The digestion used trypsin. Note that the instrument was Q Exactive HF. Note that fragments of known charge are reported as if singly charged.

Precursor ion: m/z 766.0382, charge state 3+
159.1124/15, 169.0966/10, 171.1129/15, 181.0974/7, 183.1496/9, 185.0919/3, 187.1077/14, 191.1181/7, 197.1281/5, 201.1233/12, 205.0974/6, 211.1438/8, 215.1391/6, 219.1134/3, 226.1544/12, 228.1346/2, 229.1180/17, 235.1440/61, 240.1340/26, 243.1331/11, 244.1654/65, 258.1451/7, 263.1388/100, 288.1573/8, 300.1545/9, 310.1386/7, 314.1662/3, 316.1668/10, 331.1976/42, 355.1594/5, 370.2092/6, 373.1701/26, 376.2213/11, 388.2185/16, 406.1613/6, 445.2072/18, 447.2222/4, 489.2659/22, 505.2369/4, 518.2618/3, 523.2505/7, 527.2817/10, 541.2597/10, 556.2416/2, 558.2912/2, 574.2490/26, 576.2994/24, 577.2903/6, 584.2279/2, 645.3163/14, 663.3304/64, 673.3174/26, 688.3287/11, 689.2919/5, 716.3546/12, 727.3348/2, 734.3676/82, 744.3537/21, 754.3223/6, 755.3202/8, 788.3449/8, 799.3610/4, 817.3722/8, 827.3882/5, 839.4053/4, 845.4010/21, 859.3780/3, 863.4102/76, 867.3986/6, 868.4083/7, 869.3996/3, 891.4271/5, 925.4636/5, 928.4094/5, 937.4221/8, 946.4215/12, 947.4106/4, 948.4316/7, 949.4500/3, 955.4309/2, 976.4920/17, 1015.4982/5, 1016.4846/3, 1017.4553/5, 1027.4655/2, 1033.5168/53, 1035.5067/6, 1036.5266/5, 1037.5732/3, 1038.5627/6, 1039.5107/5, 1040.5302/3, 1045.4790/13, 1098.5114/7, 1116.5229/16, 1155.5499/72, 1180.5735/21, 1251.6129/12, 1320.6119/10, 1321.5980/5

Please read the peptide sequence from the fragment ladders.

The neutral mass calculated from the precursor m/z 766.0382 and charge 3+ is 2295.093 Da.

The y ladder begins at 19.018 (water plus a proton) and is read from the C-terminus:
y2 244.1654: +225.1476 = possibly K + P (order not shown)
y3 331.1976: +87.0322 = S
y4 388.2185: +57.0209 = G
y5 489.2659: +101.0474 = T
y6 576.2994: +87.0335 = S
y7 663.3304: +87.0310 = S
y8 734.3676: +71.0372 = A
y9 863.4102: +129.0426 = E
y10 976.4920: +113.0818 = L/I
y11 1033.5168: +57.0248 = G
y12 1180.5735: +147.0567 = F
y13 1251.6129: +71.0394 = A
Remaining mass between the last y ion and MH+: 1044.49 = an open gap

Starting from a proton (1.007), the b series reads from the N-terminus:
b(n) 258.1451: +257.1378 = possibly E + K, or R + T (order not shown)
b(n) 373.1701: +115.0250 = D
b(n) 541.2597: +168.0896 = possibly A + P (order not shown)
b(n) 688.3287: +147.0690 = F
b(n) 817.3722: +129.0435 = E
b(n) 946.4215: +129.0493 = E
b(n) 1045.4790: +99.0575 = V
b(n) 1116.5229: +71.0439 = A
b(n) 1320.6119: +204.0890 = possibly F + G (order not shown)

From these steps alone: <257.1378>D<168.0896>FEEVAFGLEASSTGS<225.1476>. Mass does not tell L from I, so L stands for either.

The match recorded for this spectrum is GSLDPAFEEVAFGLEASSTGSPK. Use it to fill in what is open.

257.1378 Da is GSL, whose residues add up to 257.138.
168.0896 Da is PA, whose residues add up to 168.090.
225.1476 Da is PK, whose residues add up to 225.148.
Total: 2295.091 Da calculated, 2295.093 Da from the precursor.

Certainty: confident, 99%
Annotation:
244.1654	y2
331.1976	y3
388.2185	y4
489.2659	y5
576.2994	y6
663.3304	y7
734.3676	y8
863.4102	y9
976.4920	y10
1033.5168	y11
1180.5735	y12
1251.6129	y13
258.1451	b3
373.1701	b4
541.2597	b6
688.3287	b7
817.3722	b8
946.4215	b9
1045.4790	b10
1116.5229	b11
1320.6119	b13
226.1544	y2-H2O
370.2092	y4-H2O
558.2912	y6-H2O
645.3163	y7-H2O
716.3546	y8-H2O
845.4010	y9-H2O
1015.4982	y11-H2O
1016.4846	y11-NH3
240.1340	b3-H2O
355.1594	b4-H2O
523.2505	b6-H2O
799.3610	b8-H2O
928.4094	b9-H2O
1027.4655	b10-H2O
1098.5114	b11-H2O
169.0966	internal PA
171.1129	internal VA
185.0919	internal SP
191.1181	internal AF-CO
201.1233	internal SL
205.0974	internal FG
215.1391	internal LE-CO
219.1134	internal AF
229.1180	internal LD
243.1331	internal LE
300.1545	internal EVA
316.1668	internal PAF
406.1613	internal FEE
445.2072	internal PAFE
447.2222	internal EVAF
574.2490	internal PAFEE
673.3174	internal PAFEEV